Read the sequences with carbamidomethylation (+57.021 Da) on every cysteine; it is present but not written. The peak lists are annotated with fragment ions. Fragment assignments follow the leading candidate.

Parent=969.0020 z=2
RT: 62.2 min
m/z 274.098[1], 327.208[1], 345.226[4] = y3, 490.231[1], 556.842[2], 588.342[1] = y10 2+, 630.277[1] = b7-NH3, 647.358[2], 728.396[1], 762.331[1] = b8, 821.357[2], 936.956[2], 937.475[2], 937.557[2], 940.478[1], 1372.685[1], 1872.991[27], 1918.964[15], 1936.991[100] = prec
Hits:
1) QTTSAASDVFM(ox)ARPILGR (prob. 0.60)
Measured neutral mass: 1935.989 Da

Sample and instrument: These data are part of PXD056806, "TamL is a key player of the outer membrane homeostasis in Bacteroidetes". Origin (species): Flavobacterium johnsoniae. The sample: medium: CYE medium. Digestion was done with trypsin. The mass spectrometer was timsTOF Pro.